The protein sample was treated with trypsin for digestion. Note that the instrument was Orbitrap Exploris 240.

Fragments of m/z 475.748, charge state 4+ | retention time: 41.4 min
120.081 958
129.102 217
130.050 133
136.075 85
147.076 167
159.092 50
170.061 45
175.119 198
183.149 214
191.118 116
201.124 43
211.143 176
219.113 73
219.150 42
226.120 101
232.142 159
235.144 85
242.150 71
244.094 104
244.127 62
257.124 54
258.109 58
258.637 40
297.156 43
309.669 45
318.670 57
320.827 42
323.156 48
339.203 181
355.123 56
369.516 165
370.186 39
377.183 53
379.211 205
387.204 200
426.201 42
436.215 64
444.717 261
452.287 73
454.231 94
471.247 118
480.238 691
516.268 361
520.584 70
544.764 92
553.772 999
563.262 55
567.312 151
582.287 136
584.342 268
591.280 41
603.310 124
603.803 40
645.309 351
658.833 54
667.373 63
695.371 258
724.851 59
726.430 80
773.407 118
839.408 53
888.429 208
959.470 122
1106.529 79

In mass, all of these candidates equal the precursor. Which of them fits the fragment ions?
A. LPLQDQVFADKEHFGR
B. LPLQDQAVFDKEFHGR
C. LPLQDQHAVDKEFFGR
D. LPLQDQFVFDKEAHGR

Choice A, LPLQDQVFADKEHFGR. Count of matched b and y ions: 22 for A, 16 for B, 9 for C and 10 for D.

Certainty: 0.99
Fragment annotation: 175.119 [y1], 232.142 [y2], 379.211 [y3], 516.268 [y4], 258.637 [y4²⁺], 645.309 [y5], 323.156 [y5²⁺], 773.407 [y6], 387.204 [y6²⁺], 888.429 [y7], 444.717 [y7²⁺], 959.470 [y8], 480.238 [y8²⁺], 1106.529 [y9], 553.772 [y9²⁺], 369.516 [y9³⁺], 603.310 [y10²⁺], 724.851 [y12²⁺], 211.143 [b2], 452.287 [b4], 567.312 [b5], 695.371 [b6], 544.764 [y9-H2O²⁺], 183.149 [a2], 667.373 [a6], 471.247 [precursor-H2O⁴⁺], 191.118 [int. FA-CO], 219.113 [int. FA], 242.150 [int. LQ], 244.094 [int. QD], 244.127 [int. DK], 339.203 [int. PLQ], 454.231 [int. PLQD], 582.287 [int. PLQDQ], 120.081 [imm F]